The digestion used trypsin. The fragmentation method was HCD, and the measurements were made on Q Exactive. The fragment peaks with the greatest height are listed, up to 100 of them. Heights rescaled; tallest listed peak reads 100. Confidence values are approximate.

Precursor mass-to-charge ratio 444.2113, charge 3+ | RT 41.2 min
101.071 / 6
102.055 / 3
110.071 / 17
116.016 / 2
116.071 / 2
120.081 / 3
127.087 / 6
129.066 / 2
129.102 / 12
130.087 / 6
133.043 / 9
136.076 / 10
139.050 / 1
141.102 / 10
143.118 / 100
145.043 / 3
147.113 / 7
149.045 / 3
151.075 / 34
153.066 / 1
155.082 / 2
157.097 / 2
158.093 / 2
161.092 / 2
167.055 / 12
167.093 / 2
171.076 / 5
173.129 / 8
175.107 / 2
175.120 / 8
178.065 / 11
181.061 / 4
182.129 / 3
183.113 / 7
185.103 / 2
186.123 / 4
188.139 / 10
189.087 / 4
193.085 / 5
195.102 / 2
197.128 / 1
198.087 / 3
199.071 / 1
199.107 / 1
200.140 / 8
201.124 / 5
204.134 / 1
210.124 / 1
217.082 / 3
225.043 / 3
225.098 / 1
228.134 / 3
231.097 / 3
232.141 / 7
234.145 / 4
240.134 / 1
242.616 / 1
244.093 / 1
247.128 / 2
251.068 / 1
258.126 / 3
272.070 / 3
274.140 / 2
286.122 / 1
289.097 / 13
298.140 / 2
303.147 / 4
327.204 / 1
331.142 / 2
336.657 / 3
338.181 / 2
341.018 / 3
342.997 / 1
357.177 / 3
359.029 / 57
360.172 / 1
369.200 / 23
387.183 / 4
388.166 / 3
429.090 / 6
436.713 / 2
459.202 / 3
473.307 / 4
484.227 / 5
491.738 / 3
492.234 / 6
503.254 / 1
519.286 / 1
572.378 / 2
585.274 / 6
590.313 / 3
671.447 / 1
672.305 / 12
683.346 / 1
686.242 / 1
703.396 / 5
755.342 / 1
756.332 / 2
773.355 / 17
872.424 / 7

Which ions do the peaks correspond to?
  175.120 y1
  232.141 y2
  369.200 y3
  185.103 y3^2+
  484.227 y4
  242.616 y4^2+
  585.274 y5
  672.305 y6
  336.657 y6^2+
  773.355 y7
  387.183 y7^2+
  872.424 y8
  436.713 y8^2+
  331.142 b2
  459.202 b3
  158.093 y1-NH3
  755.342 y7-H2O
  756.332 y7-NH3
  491.738 y9-H2O^2+
  492.234 y9-NH3^2+
  143.118 a1
  303.147 a2
  388.166 internal C[+57.0215]QV
  101.071 immonium Q
  110.071 immonium H
  133.043 immonium C(cam)

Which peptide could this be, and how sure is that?
[+57.0215]-LC[+57.0215]QVTSTDHGR - 90%

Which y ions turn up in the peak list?
y1, y2, y3, y4, y5, y6, y7 and y8.

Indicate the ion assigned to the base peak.
The peak at m/z 143.118 comes from a1, that is, the first residue (L), charge 1+, minus CO.